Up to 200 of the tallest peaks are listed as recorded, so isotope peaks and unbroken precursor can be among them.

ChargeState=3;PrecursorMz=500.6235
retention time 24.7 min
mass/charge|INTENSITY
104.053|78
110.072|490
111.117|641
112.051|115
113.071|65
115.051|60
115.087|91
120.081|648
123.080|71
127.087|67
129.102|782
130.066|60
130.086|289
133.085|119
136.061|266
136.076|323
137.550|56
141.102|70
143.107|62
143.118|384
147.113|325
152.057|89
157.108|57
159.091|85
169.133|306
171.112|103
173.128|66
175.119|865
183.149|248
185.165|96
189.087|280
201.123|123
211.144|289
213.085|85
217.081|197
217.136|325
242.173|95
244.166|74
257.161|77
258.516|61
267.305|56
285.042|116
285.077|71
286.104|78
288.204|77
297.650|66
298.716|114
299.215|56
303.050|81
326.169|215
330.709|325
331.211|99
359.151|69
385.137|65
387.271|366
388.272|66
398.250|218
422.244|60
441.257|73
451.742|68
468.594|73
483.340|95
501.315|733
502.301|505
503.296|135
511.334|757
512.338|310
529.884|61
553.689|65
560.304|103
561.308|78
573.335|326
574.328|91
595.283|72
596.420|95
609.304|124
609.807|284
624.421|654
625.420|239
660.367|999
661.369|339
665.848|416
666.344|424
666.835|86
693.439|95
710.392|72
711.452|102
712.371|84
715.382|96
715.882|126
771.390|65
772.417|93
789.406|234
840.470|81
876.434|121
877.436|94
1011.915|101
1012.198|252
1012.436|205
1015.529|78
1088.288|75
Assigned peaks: y6 at 660.367 | y1 at 175.119 | b5 at 511.334 | b6 at 624.421 | y4 at 502.301 | y3 at 387.271 | y6 isotope at 661.369 | y5 at 573.335 | b5 isotope at 512.338 | b6 isotope at 625.420 | y7 at 789.406 | b4 at 398.250 | y8 at 876.434 | b7 at 711.452 | b7-H2O at 693.439 | a6 at 596.420 | a5 at 483.340 | y8 isotope at 877.436 | y2-NH3 at 257.161 | y3 isotope at 388.272 | y1-H2O at 157.108
Candidate sequences:
1. GRIALLSESADLVR 0.99
PTMs: none
Chemical formula: C64H114N20O21
Calculated mass: 1498.8467 Da
Intensity explained: 33%
Bond coverage: 9 of 13
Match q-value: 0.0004
From protein: Putrescine-binding periplasmic protein (CCNA_03239, A0A0H3CBV6)
Position in protein: 181-194
Species: Caulobacter vibrioides
Measured neutral mass: 1498.849 Da

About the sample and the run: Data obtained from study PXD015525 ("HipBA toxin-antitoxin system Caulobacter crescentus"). Sample species: Caulobacter vibrioides NA1000. Conditions of this sample: strain: NA1000; material: cells; genotype: wild type; time: exponential phase; medium: PYE; extract: SCX fraction, IMAC phosphopeptide enrichment. Proteolysis: trypsin. Which instrument and fragmentation? Q Exactive and HCD.